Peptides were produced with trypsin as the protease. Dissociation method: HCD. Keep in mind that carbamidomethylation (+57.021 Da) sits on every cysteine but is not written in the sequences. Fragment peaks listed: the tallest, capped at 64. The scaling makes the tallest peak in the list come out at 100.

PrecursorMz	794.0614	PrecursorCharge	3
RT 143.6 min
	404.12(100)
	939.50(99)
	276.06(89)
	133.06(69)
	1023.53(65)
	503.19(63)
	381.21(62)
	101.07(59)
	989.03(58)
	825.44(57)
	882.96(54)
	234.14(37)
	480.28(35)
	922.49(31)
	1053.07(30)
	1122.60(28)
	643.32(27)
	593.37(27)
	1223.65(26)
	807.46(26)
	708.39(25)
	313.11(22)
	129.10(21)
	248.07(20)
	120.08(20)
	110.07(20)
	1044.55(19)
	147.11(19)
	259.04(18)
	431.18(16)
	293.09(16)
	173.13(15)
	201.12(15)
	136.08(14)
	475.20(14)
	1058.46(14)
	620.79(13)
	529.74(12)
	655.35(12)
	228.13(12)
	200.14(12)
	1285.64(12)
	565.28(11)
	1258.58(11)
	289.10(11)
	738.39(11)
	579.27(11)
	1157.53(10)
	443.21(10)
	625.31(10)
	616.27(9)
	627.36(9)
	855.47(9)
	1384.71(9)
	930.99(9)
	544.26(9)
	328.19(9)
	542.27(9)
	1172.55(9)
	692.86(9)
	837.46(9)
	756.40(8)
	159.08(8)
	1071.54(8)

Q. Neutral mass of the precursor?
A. The neutral mass is 2379.162 Da, from (m/z − 1.00728) × 3.

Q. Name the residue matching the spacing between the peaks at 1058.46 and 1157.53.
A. The step is 99.07; valine (V) has residue mass 99.07 and matches it.

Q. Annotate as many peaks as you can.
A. y1 +K at 147.11, y2 +S at 234.14, y3 +F at 381.21, y4 +V at 480.28, y5 +I at 593.37, y6 +D at 708.39, y7 +V at 807.46, y8 +D at 922.49, y9 +T at 1023.53, y10 +V at 1122.60, y11 +T at 1223.65, y15++ at 825.44, y16++ +D at 882.96, y17++ +I at 939.50, y18++ +V at 989.03, y19++ +Q at 1053.07, b2 +DC at 276.06, b3 +Q at 404.12, b4 +V at 503.19, b5 +I at 616.27, b9 at 1058.46, b9++ at 529.74, b10 +V at 1157.53, b10++ at 579.27, b11 +T at 1258.58, y1-H2O at 129.10, y17-NH3++ at 930.99, y19-NH3++ at 1044.55, b11-H2O++ at 620.79, a2 at 248.07, a4 at 475.20, internal VT-CO at 173.13, internal QV-CO at 200.14, internal VT at 201.12, internal QV at 228.13, internal CQ at 289.10, internal VID at 328.19, internal TDVD at 431.18, immonium Q at 101.07, immonium F at 120.08

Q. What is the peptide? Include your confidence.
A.
1. DCQVIDGRNVTVTDVDIVFSK | almost certain, 99%